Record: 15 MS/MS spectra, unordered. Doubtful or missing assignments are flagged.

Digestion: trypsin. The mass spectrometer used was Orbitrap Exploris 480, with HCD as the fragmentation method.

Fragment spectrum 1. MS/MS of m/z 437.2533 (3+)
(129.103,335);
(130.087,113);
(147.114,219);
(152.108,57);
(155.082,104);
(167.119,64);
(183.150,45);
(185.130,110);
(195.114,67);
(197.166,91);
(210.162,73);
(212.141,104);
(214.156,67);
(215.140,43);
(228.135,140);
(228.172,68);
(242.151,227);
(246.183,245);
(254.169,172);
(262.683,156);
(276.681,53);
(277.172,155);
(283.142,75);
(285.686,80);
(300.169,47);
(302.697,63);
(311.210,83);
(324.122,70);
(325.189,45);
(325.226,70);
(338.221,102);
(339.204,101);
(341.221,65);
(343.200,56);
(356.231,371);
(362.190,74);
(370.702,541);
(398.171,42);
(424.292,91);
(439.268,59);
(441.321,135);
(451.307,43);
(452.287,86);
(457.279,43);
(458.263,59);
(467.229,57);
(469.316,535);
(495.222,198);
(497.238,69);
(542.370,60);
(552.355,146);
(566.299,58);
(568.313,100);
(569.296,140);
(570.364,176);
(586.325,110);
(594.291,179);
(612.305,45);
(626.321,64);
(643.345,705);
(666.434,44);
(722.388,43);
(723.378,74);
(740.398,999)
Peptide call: KVQLTPGQT(-h2o)EVK
Assignment confidence: tentative, 60%
Close rivals: KVQLTPGQTE(-h2o)VK - speculative, 25%
Precursor neutral mass: 1308.738 Da
Fragment ions (top candidate): 740.398 [y7], 643.345 [y6], 370.702 [y7++], 469.316 [b4], 356.231 [b3], 129.103 [y1-H2O], 246.183 [y2], 242.151 [QL internal], 147.114 [y1], 495.222 [PGQT(-h2o)E internal], 594.291 [PGQT(-h2o)EV internal], 570.364 [b5], 277.172 [b5-NH3++], 552.355 [b5-H2O], 569.296 [y5-NH3], 228.135 [VQ internal], 441.321 [a4], 130.087 [y1-NH3], 586.325 [y5], 155.082 [PG internal], 338.221 [b3-H2O], 339.204 [b3-NH3], 568.313 [y5-H2O], 452.287 [b4-NH3], 285.686 [b5++], 283.142 [PGQ internal], 362.190 [y7-NH3++], 723.378 [y7-NH3], 210.162 [b2-H2O], 228.172 [b2], 214.156 [QL-CO internal], 341.221 [VQL internal], 626.321 [y6-NH3], 542.370 [a5], 458.263 [y4], 343.200 [QLT internal], 276.681 [b5-H2O++], 325.189 [QLT-H2O internal], 215.140 [LT internal], 722.388 [y7-H2O], 451.307 [b4-H2O], 398.171 [GQT(-h2o)E internal]

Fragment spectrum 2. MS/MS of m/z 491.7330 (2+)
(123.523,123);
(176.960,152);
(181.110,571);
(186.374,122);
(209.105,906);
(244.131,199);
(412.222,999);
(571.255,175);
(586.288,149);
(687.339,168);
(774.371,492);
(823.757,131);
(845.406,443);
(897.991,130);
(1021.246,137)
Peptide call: HASTSSPAD(-h2o)K
Assignment confidence: good, 85%
Close rivals: none in contention
Elemental formula: C40H63N13O16
Precursor neutral mass: 981.451 Da
Fragment ions: 412.222 [y4], 209.105 [b2], 181.110 [a2], 774.371 [y8], 845.406 [y9], 244.131 [y2], 571.255 [b6], 687.339 [y7], 586.288 [y6]

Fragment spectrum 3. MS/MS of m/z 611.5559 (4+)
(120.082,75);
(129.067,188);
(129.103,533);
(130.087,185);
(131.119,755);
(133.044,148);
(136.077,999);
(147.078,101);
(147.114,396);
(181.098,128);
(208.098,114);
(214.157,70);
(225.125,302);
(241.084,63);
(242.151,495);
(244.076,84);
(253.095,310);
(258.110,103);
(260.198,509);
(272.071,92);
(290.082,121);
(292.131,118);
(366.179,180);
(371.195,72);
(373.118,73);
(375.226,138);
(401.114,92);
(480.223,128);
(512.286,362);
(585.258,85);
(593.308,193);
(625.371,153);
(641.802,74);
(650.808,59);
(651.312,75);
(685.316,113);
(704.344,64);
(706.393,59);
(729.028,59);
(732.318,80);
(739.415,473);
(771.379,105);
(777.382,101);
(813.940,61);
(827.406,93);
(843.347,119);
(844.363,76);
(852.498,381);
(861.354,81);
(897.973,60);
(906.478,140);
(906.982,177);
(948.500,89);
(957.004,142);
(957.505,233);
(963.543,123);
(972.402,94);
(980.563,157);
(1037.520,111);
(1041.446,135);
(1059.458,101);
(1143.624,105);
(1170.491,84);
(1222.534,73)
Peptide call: LQEC(cam)TGQREPTYQLNIHDIK
Assignment confidence: firm, 99%
Close rivals: none in contention
Elemental formula: C104H167N31O35S
Precursor neutral mass: 2442.194 Da
Fragment ions: 136.077 [imm. Y], 129.103 [y1-H2O], 260.198 [y2], 242.151 [b2], 739.415 [y6], 147.114 [y1], 852.498 [y7], 512.286 [y4], 253.095 [HD internal], 225.125 [b2-NH3], 957.505 [y16++ isotope], 130.087 [y1-NH3], 366.179 [IHD internal], 906.982 [y15++ isotope], 980.563 [y8], 625.371 [y5], 133.044 [imm. C(cam)], 957.004 [y16++], 906.478 [y15++], 375.226 [y3], 480.223 [NIHD internal], 290.082 [EC(cam) internal], 292.131 [YQ internal], 1143.624 [y9], 258.110 [QE internal], 777.382 [y19+++], 272.071 [EC(cam)-H2O internal], 651.312 [b11++ isotope], 641.802 [b11-H2O++], 371.195 [b3], 214.157 [a2], 813.940 [y13++], 897.973 [y15-NH3++], 650.808 [b11++]

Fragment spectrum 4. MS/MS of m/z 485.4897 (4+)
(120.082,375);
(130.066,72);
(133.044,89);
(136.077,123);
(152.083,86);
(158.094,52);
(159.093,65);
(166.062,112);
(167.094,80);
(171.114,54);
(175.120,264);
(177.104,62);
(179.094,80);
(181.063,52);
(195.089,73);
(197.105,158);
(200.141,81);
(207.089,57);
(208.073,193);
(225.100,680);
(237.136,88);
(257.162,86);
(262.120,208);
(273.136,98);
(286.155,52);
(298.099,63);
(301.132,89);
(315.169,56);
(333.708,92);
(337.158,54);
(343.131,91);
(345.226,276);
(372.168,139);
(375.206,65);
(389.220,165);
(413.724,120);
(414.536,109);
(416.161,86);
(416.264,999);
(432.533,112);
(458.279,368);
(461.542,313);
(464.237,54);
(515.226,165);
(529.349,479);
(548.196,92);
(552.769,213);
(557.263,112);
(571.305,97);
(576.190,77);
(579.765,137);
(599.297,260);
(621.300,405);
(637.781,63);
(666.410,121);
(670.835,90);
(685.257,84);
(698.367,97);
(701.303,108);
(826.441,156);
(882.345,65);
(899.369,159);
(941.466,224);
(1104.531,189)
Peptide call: SHFNIVHYDC(cam)HLAAVR
Assignment confidence: firm, 99%
Close rivals: none in contention
Elemental formula: C86H127N27O23S
Precursor neutral mass: 1937.930 Da
Fragment ions: 416.264 [y4], 225.100 [b2], 529.349 [y5], 621.300 [y10++], 120.082 [imm. F], 345.226 [y3], 175.120 [y1], 599.297 [b5], 941.466 [y8], 552.769 [y9++], 262.120 [FN internal], 1104.531 [y9], 515.226 [VHYD internal], 197.105 [a2], 826.441 [y7], 372.168 [b3], 136.077 [imm. Y], 666.410 [y6], 413.724 [y7++], 557.263 [b9++], 414.536 [y10+++], 273.136 [HY-CO internal], 571.305 [a5], 698.367 [b6], 333.708 [y6++], 670.835 [y11++], 301.132 [HY internal], 133.044 [imm. C(cam)], 237.136 [VH internal], 257.162 [y2-NH3], 416.161 [HYD internal], 576.190 [HYDC(cam) internal], 375.206 [FNI internal], 298.099 [C(cam)H internal], 207.089 [b2-H2O], 171.114 [AV internal], 158.094 [y1-NH3]

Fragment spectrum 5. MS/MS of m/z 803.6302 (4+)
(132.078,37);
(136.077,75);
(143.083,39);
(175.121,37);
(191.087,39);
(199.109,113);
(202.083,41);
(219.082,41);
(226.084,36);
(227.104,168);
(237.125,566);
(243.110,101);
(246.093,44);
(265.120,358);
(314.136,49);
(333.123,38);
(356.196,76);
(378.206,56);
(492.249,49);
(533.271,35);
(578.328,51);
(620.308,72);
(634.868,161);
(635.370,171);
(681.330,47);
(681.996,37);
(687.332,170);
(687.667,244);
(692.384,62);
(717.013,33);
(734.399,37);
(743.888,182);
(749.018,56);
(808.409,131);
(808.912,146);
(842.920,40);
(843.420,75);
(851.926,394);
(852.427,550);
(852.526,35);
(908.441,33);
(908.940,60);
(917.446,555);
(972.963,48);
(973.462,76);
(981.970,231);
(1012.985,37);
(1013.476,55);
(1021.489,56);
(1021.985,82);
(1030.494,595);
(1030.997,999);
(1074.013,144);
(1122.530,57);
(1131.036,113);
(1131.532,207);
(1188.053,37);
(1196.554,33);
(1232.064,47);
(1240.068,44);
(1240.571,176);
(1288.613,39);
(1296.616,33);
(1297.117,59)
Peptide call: TYINQLSMNSPEMSECDILHTLRWSSR
Assignment confidence: firm, 99%
Close rivals: none in contention
Elemental formula: C136H215N39O45S3
Precursor neutral mass: 3210.492 Da
Fragment ions: 1030.997 [y17++ isotope], 1030.494 [y17++], 237.125 [a2], 917.446 [y15++], 852.427 [y14++ isotope], 851.926 [y14++], 265.120 [b2], 687.667 [y17+++ isotope], 981.970 [y16++], 1131.532 [y19++ isotope], 743.888 [y12++], 635.370 [y10++ isotope], 687.332 [y17+++], 227.104 [PE internal], 634.868 [y10++], 808.912 [y13++ isotope], 1074.013 [y18++], 808.409 [y13++], 199.109 [PE-CO internal], 1131.036 [y19++], 243.110 [NQ internal], 1021.985 [y17-NH3++], 973.462 [y16-NH3++], 356.196 [INQ internal], 136.077 [imm. Y], 843.420 [y14-NH3++], 620.308 [b5], 692.384 [y11++], 908.940 [y15-NH3++], 1297.117 [y22++ isotope], 1122.530 [y19-NH3++], 378.206 [b3], 1021.489 [y17-H2O++], 578.328 [y9++], 314.136 [SPE internal], 492.249 [b4], 972.963 [y16-H2O++], 1240.068 [y21++], 246.093 [MN internal], 219.082 [SM internal], 202.083 [NS internal], 842.920 [y14-H2O++], 191.087 [SM-CO internal], 333.123 [SMN internal], 175.121 [y1], 1196.554 [y20++], 1296.616 [y22++], 908.441 [y15-H2O++]

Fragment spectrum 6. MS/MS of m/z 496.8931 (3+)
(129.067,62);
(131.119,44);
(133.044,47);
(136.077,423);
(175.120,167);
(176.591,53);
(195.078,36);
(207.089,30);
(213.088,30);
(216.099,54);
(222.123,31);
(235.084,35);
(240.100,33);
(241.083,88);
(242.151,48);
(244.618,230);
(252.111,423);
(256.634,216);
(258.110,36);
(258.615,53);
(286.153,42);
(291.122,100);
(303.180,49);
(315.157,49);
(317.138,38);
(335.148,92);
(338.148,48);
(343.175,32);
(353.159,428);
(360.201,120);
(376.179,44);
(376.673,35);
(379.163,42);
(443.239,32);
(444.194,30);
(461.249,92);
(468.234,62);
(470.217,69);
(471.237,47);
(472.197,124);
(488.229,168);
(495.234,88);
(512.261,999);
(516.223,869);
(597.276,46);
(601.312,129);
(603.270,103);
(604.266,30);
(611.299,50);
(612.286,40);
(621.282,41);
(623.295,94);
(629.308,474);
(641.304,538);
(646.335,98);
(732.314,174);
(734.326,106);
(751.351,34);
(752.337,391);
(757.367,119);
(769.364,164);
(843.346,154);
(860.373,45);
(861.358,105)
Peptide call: unidentified
Precursor neutral mass: 1487.657 Da

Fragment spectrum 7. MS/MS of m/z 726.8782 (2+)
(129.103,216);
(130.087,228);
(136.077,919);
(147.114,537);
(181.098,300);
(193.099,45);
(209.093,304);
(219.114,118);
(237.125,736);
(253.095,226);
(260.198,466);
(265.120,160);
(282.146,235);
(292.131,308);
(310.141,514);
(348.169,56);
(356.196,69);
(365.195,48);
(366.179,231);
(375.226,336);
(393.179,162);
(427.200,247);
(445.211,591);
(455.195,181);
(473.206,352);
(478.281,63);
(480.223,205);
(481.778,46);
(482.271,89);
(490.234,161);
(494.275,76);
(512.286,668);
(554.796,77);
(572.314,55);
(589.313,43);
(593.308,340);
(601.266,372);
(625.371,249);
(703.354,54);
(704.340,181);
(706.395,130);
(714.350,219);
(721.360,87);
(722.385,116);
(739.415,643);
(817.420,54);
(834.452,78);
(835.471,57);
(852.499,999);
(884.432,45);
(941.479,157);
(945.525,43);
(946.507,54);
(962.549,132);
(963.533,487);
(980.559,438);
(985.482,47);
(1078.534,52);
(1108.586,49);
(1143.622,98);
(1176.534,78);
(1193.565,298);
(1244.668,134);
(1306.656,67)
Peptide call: (pyro)-EPTYQLNIHDIK
Assignment confidence: fair, 75%
Close rivals: none in contention
Precursor neutral mass: 1451.742 Da
Fragment ions: 852.499 [y7], 136.077 [imm. Y], 237.125 [TY-CO internal], 512.286 [y4], 739.415 [y6], 445.211 [a4], 147.114 [y1], 310.141 [b3], 963.533 [y8-NH3], 260.198 [y2], 980.559 [y8], 601.266 [b5], 473.206 [b4], 375.226 [y3], 292.131 [b3-H2O], 209.093 [b2], 181.098 [a2], 1193.565 [b10], 625.371 [y5], 282.146 [a3], 366.179 [IHD internal], 130.087 [y1-NH3], 253.095 [HD internal], 714.350 [b6], 129.103 [y1-H2O], 480.223 [NIHD internal], 455.195 [b4-H2O], 393.179 [TYQ internal], 490.234 [PTYQ internal], 265.120 [TY internal], 941.479 [b8], 1244.668 [y10], 962.549 [y8-H2O], 722.385 [y6-NH3], 1143.622 [y9], 482.271 [y8-NH3++], 1176.534 [b10-NH3], 494.275 [y4-H2O], 356.196 [QLN internal], 1306.656 [b11], 478.281 [LNIH internal], 835.471 [y7-NH3], 572.314 [y9++], 1078.534 [b9], 365.195 [NIH internal], 481.778 [y8-H2O++]

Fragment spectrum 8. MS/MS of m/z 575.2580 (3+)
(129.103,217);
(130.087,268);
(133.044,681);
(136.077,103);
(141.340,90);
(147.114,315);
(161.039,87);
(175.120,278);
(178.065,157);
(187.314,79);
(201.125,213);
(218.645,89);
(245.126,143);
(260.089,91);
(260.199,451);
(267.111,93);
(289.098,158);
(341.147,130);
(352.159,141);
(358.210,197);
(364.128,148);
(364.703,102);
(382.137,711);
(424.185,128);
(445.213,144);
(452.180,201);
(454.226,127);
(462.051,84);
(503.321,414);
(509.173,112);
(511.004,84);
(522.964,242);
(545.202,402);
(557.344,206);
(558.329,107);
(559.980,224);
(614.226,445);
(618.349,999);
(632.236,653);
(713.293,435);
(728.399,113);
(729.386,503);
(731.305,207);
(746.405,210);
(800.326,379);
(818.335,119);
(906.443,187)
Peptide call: DEHYSVSC(cam)QN(deam)GSVLK
Assignment confidence: firm, 99%
Close rivals: none in contention
Elemental formula: C71H110N20O28S
Precursor neutral mass: 1722.752 Da
Fragment ions: 618.349 [y6], 382.137 [b3], 133.044 [imm. C(cam)], 632.236 [b5], 729.386 [y7-NH3], 260.199 [y2], 614.226 [b5-H2O], 713.293 [b6-H2O], 503.321 [y5], 545.202 [b4], 800.326 [b7-H2O], 147.114 [y1], 130.087 [y1-NH3], 129.103 [y1-H2O], 746.405 [y7], 731.305 [b6], 906.443 [y8], 289.098 [C(cam)Q internal], 364.128 [b3-H2O], 445.213 [y8-NH3++], 818.335 [b7], 728.399 [y7-H2O], 136.077 [imm. Y], 364.703 [y7-H2O++], 267.111 [EH internal], 260.089 [N(deam)GS internal]

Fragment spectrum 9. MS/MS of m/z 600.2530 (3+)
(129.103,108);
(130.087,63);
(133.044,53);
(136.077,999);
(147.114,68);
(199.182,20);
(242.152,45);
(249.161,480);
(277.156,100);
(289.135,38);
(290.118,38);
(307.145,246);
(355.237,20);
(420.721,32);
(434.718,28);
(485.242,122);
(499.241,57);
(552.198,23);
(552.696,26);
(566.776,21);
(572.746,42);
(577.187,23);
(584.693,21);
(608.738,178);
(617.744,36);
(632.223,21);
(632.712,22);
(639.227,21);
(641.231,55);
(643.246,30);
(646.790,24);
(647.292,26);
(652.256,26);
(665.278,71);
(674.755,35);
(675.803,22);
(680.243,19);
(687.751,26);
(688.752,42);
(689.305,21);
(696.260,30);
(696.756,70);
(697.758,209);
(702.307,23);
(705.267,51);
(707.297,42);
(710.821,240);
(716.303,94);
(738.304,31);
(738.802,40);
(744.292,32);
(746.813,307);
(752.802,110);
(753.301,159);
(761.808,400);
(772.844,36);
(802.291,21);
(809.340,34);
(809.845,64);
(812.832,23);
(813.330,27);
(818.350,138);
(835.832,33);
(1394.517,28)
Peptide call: YILQLAQEYC(cam)GDC(cam)K with a calcium ion in place of two protons (+37.947 Da) (unlocalised)
Assignment confidence: good, 90%
Close rivals: none in contention
Precursor neutral mass: 1797.737 Da
Fragment ions: 136.077 [imm. Y], 249.161 [a2], 761.808 [y12++], 307.145 [y2], 753.301 [y12-NH3++], 818.350 [y13++], 752.802 [y12-H2O++], 129.103 [y1-H2O], 277.156 [b2], 696.756 [y11-NH3++], 147.114 [y1], 809.845 [y13-H2O++ isotope], 130.087 [y1-NH3], 641.231 [y10++], 133.044 [imm. C(cam)], 705.267 [y11++], 242.152 [LQ internal], 289.135 [y2-H2O], 290.118 [y2-NH3], 809.340 [y13-H2O++], 696.260 [y11-H2O++], 802.291 [y6], 639.227 [y5], 584.693 [y9++], 355.237 [ILQ internal]

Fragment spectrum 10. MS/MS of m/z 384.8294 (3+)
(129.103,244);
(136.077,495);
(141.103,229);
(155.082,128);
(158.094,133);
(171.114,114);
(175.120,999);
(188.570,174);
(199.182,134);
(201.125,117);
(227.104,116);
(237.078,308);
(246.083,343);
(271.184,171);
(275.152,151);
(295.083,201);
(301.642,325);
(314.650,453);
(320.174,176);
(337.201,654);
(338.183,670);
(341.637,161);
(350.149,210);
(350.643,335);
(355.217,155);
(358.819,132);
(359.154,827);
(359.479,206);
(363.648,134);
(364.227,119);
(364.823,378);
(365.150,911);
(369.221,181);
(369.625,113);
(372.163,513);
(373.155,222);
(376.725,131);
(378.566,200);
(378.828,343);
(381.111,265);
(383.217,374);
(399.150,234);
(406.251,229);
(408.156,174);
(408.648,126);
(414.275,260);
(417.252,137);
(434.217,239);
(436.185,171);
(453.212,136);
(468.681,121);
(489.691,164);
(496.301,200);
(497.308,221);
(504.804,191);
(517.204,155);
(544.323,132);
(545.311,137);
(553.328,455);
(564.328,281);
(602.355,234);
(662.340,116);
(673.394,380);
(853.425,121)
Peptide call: RYNLDDYR and a calcium ion in place of two protons (+37.947 Da), position not fixed by the fragments
Assignment confidence: good, 90%
Close rivals: none in contention
Precursor neutral mass: 1151.466 Da
Fragment ions: 175.120 [y1], 338.183 [y2], 136.077 [imm. Y], 378.828 [precursor-H2O+++], 350.643 [b5++], 381.111 [NLD(ca) internal], 434.217 [b3], 399.150 [b6-H2O++], 295.083 [y4-NH3++], 320.174 [b2], 408.156 [b6++], 436.185 [y3-NH3], 489.691 [b7++], 341.637 [b5-H2O++], 453.212 [y3], 158.094 [y1-NH3], 408.648 [y6-NH3++]

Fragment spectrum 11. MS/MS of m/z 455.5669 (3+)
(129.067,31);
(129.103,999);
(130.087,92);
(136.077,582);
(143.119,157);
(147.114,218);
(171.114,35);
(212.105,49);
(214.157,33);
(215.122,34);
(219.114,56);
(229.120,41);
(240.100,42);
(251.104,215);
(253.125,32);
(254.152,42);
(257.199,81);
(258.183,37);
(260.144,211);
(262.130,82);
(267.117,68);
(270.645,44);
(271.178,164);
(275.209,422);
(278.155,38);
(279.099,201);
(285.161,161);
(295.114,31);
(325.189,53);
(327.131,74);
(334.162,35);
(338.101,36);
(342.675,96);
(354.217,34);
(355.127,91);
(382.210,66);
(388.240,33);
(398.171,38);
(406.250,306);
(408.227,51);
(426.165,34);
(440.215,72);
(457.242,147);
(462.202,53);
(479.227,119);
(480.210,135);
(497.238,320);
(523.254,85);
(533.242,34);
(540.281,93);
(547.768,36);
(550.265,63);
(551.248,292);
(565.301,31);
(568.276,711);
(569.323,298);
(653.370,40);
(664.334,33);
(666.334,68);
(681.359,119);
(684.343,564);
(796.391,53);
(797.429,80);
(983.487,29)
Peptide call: GITQN(-nh3)ALDYMKK
Assignment confidence: fair, 70%
Close rivals: none in contention
Precursor neutral mass: 1363.679 Da
Fragment ions: 129.103 [y1-H2O], 568.276 [b6], 136.077 [imm. Y], 684.343 [y5], 275.209 [y2], 497.238 [b5], 406.250 [y3], 551.248 [b6-NH3], 147.114 [y1], 251.104 [DY-CO internal], 260.144 [MK internal], 279.099 [DY internal], 285.161 [y4++], 143.119 [a2], 480.210 [b5-NH3], 681.359 [b7], 479.227 [b5-H2O], 342.675 [y5++], 540.281 [a6], 130.087 [y1-NH3], 257.199 [y2-H2O], 797.429 [y6], 327.131 [TQN(-nh3) internal], 440.215 [ITQN(-nh3) internal], 666.334 [y5-H2O], 267.117 [YM-CO internal], 382.210 [b4-H2O], 550.265 [b6-H2O], 796.391 [b8], 254.152 [b3-H2O], 229.120 [LD internal], 653.370 [a7], 398.171 [TQN(-nh3)A internal], 258.183 [y2-NH3], 334.162 [y5-NH3++], 171.114 [b2], 388.240 [y3-H2O], 664.334 [b7-NH3], 295.114 [YM internal]

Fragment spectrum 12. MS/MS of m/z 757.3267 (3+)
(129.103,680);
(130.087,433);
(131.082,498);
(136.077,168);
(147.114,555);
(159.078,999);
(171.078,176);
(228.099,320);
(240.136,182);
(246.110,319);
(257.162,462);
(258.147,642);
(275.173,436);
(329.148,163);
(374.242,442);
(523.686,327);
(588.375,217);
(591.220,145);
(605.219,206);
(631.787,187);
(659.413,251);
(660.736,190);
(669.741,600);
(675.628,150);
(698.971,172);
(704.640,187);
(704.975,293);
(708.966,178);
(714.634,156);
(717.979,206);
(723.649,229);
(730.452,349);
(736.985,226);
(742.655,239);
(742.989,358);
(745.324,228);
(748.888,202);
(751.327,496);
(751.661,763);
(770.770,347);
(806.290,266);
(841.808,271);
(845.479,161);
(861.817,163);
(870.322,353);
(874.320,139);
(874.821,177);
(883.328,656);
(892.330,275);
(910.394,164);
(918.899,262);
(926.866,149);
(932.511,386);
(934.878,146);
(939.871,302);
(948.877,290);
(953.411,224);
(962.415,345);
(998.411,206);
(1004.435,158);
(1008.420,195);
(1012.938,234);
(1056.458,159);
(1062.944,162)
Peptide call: TGSTSSKEDDYESDAATIVQK with a calcium ion in place of two protons (+37.947 Da) (unlocalised)
Assignment confidence: good, 90%
Close rivals: none in contention
Precursor neutral mass: 2268.958 Da
Fragment ions: 159.078 [b2], 751.661 [precursor-NH3+++], 129.103 [y1-H2O], 883.328 [b17-H2O++], 258.147 [y2-NH3], 669.741 [b12++], 147.114 [y1], 131.082 [a2], 751.327 [precursor-H2O+++], 257.162 [y2-H2O], 374.242 [y3], 275.173 [y2], 130.087 [y1-NH3], 932.511 [y9], 730.452 [y7], 770.770 [b14++], 962.415 [y17++], 523.686 [b10++], 228.099 [b3-H2O], 246.110 [b3], 939.871 [b18-H2O++], 704.975 [y19+++ isotope], 948.877 [b18++], 892.330 [b17++], 841.808 [b16++], 806.290 [b15++], 918.899 [y16++], 659.413 [y6], 1012.938 [y18++], 723.649 [y20+++], 953.411 [y17-H2O++], 588.375 [y5], 605.219 [b11++], 998.411 [b19++], 660.736 [b12-H2O++], 704.640 [y19+++], 136.077 [imm. Y], 910.394 [y16-NH3++], 329.148 [b4-H2O], 845.479 [y8], 1056.458 [y19++], 1004.435 [y18-NH3++], 675.628 [y18+++]

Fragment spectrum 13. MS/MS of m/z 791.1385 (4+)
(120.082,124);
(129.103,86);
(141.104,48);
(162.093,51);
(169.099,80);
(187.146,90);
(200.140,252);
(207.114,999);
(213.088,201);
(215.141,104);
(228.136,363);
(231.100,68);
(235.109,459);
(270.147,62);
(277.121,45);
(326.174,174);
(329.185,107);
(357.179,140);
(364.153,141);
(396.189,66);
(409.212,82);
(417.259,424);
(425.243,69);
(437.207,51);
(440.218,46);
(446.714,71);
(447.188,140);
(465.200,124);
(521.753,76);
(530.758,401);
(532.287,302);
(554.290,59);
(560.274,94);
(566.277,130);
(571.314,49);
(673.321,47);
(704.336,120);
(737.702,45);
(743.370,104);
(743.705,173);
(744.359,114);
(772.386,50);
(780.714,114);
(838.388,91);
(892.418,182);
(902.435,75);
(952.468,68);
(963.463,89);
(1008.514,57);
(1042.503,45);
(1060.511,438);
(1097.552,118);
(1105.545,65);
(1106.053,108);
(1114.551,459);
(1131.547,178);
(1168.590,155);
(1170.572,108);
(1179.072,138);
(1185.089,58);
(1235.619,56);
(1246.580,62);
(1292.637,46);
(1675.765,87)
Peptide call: SFETLNIEPDIVKTEQADAPATSGDN(deam)NRK
Assignment confidence: good, 95%
Close rivals: none in contention
Elemental formula: C133H213N37O52
Precursor neutral mass: 3160.525 Da
Fragment ions: 207.114 [a2], 235.109 [b2], 1114.551 [y21++], 1060.511 [y10], 417.259 [y3], 530.758 [y10++], 228.136 [LN internal], 532.287 [y4], 200.140 [LN-CO internal], 213.088 [PD internal], 892.418 [y8], 1131.547 [y11], 326.174 [PDI internal], 743.705 [y21+++ isotope], 364.153 [b3], 357.179 [NIE internal], 447.188 [b4-H2O], 1179.072 [y22++], 566.277 [y11++], 465.200 [b4], 120.082 [imm. F], 704.336 [y6], 1106.053 [y21-H2O++ isotope], 329.185 [TLN internal], 215.141 [TL internal], 743.370 [y21+++], 560.274 [b5-H2O], 838.388 [y16++], 187.146 [TL-CO internal], 963.463 [y9], 1675.765 [y16], 129.103 [y1-H2O], 169.099 [AP internal], 521.753 [y10-H2O++], 902.435 [y17++], 446.714 [y8++], 425.243 [PDIV internal], 231.100 [ET internal], 396.189 [y7++], 1105.545 [y21-H2O++], 270.147 [PAT internal], 1246.580 [y12], 1008.514 [y19++], 1235.619 [y23++], 437.207 [a4], 141.104 [AP-CO internal], 1292.637 [y24++], 1042.503 [y10-H2O], 277.121 [FE internal]

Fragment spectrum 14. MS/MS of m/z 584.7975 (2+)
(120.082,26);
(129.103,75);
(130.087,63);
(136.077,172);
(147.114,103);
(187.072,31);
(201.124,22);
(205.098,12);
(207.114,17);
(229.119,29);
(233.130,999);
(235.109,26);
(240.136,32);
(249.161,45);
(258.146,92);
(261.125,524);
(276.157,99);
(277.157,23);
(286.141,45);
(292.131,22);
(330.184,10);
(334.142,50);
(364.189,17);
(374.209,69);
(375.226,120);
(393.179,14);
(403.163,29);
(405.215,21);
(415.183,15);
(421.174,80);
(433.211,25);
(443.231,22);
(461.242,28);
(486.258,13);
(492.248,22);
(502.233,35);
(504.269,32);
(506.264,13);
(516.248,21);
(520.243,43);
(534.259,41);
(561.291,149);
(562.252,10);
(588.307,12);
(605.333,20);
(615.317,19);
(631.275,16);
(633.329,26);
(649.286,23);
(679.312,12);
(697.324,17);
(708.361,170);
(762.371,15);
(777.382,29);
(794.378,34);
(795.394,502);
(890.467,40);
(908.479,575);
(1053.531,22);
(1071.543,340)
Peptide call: PYLSFGEVEK
Assignment confidence: firm, 99%
Close rivals: none in contention
Elemental formula: C55H81N11O17
Precursor neutral mass: 1167.580 Da
Fragment ions: 233.130 [a2], 908.479 [y8], 261.125 [b2], 795.394 [y7], 1071.543 [y9], 136.077 [imm. Y], 708.361 [y6], 561.291 [y5], 375.226 [y3], 147.114 [y1], 276.157 [y2], 258.146 [y2-H2O], 421.174 [SFGE internal], 129.103 [y1-H2O], 374.209 [b3], 130.087 [y1-NH3], 334.142 [FGE internal], 286.141 [GEV internal], 249.161 [YL-CO internal], 890.467 [y8-H2O], 794.378 [b7], 504.269 [y4], 187.072 [GE internal], 777.382 [y7-H2O], 229.119 [EV internal], 461.242 [b4], 120.082 [imm. F], 235.109 [SF internal], 433.211 [FGEV internal], 277.157 [YL internal], 201.124 [LS internal], 1053.531 [y9-H2O], 292.131 [SFG internal], 443.231 [b4-H2O], 405.215 [LSFG internal], 207.114 [SF-CO internal], 364.189 [YLS internal], 415.183 [GEVE internal], 486.258 [y4-H2O], 205.098 [FG internal]

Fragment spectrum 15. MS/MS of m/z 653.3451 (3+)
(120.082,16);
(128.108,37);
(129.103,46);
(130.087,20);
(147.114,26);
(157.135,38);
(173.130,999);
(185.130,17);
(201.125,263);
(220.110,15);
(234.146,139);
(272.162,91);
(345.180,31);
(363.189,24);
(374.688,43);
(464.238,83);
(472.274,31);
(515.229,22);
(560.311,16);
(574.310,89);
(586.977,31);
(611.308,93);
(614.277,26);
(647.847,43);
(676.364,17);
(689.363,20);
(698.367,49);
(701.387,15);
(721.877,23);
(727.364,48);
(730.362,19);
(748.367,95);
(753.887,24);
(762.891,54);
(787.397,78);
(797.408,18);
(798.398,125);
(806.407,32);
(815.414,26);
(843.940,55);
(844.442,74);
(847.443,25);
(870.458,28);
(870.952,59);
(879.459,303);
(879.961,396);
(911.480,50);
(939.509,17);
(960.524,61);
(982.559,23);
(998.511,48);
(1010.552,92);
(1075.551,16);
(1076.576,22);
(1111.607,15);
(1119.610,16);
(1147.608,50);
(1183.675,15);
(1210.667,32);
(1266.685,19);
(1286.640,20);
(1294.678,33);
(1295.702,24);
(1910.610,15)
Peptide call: SIAIMRPNN(deam)LVHFTESK
Assignment confidence: good, 95%
Close rivals: none in contention
Elemental formula: C86H140N24O26S
Precursor neutral mass: 1957.013 Da
Fragment ions: 173.130 [a2], 879.961 [y15++ isotope], 879.459 [y15++], 201.125 [b2], 234.146 [y2], 748.367 [y6], 611.308 [y5], 272.162 [b3], 464.238 [y4], 787.397 [y13++], 844.442 [y14++ isotope], 960.524 [y8], 870.952 [y15-NH3++], 843.940 [y14++], 998.511 [b9], 129.103 [y1-H2O], 374.688 [y6++], 157.135 [IA-CO internal], 1210.667 [b11], 345.180 [y3-H2O], 472.274 [AIMR internal], 870.458 [y15-H2O++], 147.114 [y1], 847.443 [y7], 363.189 [y3], 721.877 [y12++], 515.229 [HFTE internal], 130.087 [y1-NH3], 1286.640 [y11], 730.362 [y6-H2O], 185.130 [IA internal], 120.082 [imm. F], 1075.551 [y9], 1111.607 [b10]